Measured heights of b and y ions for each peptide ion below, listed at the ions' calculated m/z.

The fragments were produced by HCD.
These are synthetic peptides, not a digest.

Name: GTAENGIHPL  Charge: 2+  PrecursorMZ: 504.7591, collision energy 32
'132.102': 52 [y1]; '159.076': 35 [b2]; '229.155': 71 [y2];
'230.114': 5 [b3]; '325.685': 4 [y6^2+]; '359.156': 6 [b4];
'366.214': 66 [y3]; '425.725': 2 [y8^2+]; '439.212': 4 [b9^2+];
'479.298': 6 [y4]; '536.319': 47 [y5]; '650.362': 100 [y6];
'779.405': 64 [y7]; '850.442': 76 [y8]; '877.416': 3 [b9]

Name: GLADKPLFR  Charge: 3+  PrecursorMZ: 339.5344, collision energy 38
'171.113': 4 [b2]; '175.119': 26 [y1]; '266.666': 5 [y4^2+];
'322.187': 11 [y2]; '330.713': 1 [y5^2+]; '435.271': 15 [y3];
'532.324': 100 [y4]; '660.419': 7 [y5]; '775.446': 1 [y6]

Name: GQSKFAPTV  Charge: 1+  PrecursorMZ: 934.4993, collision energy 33
'186.087': 36 [b2]; '219.134': 7 [y2]; '273.119': 31 [b3];
'316.187': 34 [y3]; '387.224': 14 [y4]; '401.214': 14 [b4];
'548.283': 80 [b5]; '619.320': 100 [b6]; '662.387': 10 [y6];
'749.419': 5 [y7]

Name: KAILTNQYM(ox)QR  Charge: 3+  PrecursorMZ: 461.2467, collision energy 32
'175.119': 18 [y1]; '200.139': 9 [b2]; '225.610': 4 [y3^2+];
'264.181': 1 [b5^2+]; '303.178': 48 [y2]; '307.142': 10 [y4^2+];
'313.223': 47 [b3]; '321.203': 6 [b6^2+]; '371.171': 1 [y5^2+];
'385.232': 2 [b7^2+]; '426.307': 69 [b4]; '450.213': 100 [y3];
'527.355': 24 [b5]; '613.276': 80 [y4]; '641.398': 16 [b6];
'741.335': 19 [y5]; '769.457': 16 [b7]; '855.378': 5 [y6]

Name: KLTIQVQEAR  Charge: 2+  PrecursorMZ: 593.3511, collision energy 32
'175.119': 8 [y1]; '242.186': 15 [b2]; '246.156': 22 [y2];
'343.234': 6 [b3]; '375.199': 4 [y3]; '456.318': 4 [b4];
'503.257': 13 [y4]; '602.326': 24 [y5]; '683.445': 2 [b6];
'730.384': 46 [y6]; '843.468': 32 [y7]; '940.546': 4 [b8];
'944.516': 100 [y8]; '1057.600': 39 [y9]

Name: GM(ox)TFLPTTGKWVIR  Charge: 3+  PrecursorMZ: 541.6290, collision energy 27
'175.119': 4 [y1]; '205.064': 26 [b2]; '287.179': 2 [y4^2+];
'288.203': 1 [y2]; '306.112': 8 [b3]; '379.737': 2 [y6^2+];
'387.271': 4 [y3]; '430.261': 3 [y7^2+]; '480.785': 3 [y8^2+];
'529.311': 100 [y9^2+]; '573.351': 13 [y4]; '585.853': 41 [y10^2+];
'659.388': 27 [y11^2+]; '709.911': 59 [y12^2+]; '758.467': 4 [y6];
'859.515': 4 [y7]; '960.562': 3 [y8]; '1057.615': 20 [y9];
'1170.699': 2 [y10]

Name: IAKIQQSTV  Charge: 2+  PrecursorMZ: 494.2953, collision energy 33
'118.086': 57 [y1]; '185.128': 63 [b2]; '219.134': 100 [y2];
'277.687': 3 [b5^2+]; '306.166': 8 [y3]; '313.223': 27 [b3];
'341.716': 10 [b6^2+]; '385.232': 6 [b7^2+]; '426.307': 45 [b4];
'434.225': 10 [y4]; '435.756': 1 [b8^2+]; '554.366': 33 [b5];
'562.283': 9 [y5]; '675.367': 3 [y6]; '682.425': 28 [b6];
'769.457': 17 [b7]; '803.462': 45 [y7]; '870.504': 9 [b8];
'874.499': 48 [y8]

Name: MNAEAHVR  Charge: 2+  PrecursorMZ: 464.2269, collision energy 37
'175.119': 82 [y1]; '241.645': 10 [y4^2+]; '246.091': 47 [b2];
'274.187': 21 [y2]; '317.128': 15 [b3]; '411.246': 45 [y3];
'482.283': 100 [y4]; '611.326': 48 [y5]; '682.363': 87 [y6];
'796.406': 54 [y7]

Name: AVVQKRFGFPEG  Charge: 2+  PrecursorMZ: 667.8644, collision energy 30
'171.113': 37 [b2]; '205.082': 3 [y2]; '270.181': 13 [b3];
'302.135': 100 [y3]; '398.240': 4 [b4]; '449.203': 6 [y4];
'517.301': 4 [b9^2+]; '533.277': 10 [y9^2+]; '565.827': 7 [b10^2+];
'582.812': 54 [y10^2+]; '630.348': 15 [b11^2+]; '632.346': 14 [y11^2+];
'682.436': 5 [b6]; '809.394': 20 [y7]; '886.526': 8 [b8];
'937.489': 25 [y8]; '1033.594': 51 [b9]; '1065.548': 26 [y9];
'1164.616': 25 [y10]

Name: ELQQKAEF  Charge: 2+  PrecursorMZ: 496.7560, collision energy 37
'166.086': 100 [y1]; '243.134': 7 [b2]; '295.129': 3 [y2];
'366.166': 2 [y3]; '371.193': 5 [b3]; '494.261': 37 [y4];
'499.251': 1 [b4]; '622.320': 9 [y5]; '627.346': 1 [b5];
'698.383': 5 [b6]; '750.378': 4 [y6]; '827.426': 2 [b7]

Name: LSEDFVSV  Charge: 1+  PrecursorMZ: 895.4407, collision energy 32
'118.086': 1 [y1]; '201.123': 36 [b2]; '205.118': 18 [y2];
'304.187': 4 [y3]; '330.166': 11 [b3]; '445.193': 100 [b4];
'451.255': 3 [y4]; '592.261': 52 [b5]; '691.330': 14 [b6];
'778.362': 3 [b7]